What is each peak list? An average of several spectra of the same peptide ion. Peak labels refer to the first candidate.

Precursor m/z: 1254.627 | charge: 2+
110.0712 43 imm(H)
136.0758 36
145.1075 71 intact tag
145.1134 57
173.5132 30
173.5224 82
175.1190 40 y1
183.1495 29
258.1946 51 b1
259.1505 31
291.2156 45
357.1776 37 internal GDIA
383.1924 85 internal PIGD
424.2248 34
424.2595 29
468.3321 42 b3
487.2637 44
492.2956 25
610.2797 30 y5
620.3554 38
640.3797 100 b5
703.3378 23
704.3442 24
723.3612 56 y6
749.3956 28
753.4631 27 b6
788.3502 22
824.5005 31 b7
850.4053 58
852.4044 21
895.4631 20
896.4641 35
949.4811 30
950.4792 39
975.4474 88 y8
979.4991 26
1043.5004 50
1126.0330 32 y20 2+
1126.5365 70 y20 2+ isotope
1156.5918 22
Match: [+144.1021]-LPIGDIATQFFADHDIFC[+57.0215]AGR
Match probability: 0.90
Mods: an iTRAQ 4-plex tag on the N-terminus and carbamidomethylation on C18; Molecular formula: C111[13C]3H170N29[15N]O32S; Calculated mass: 2507.2389 Da; Protein: T-complex protein 1 subunit eta (MAL3P3.6, O77323); Species: Plasmodium falciparum

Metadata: Sampled organism(s): Plasmodium falciparum. MS/MS fragmentation: HCD.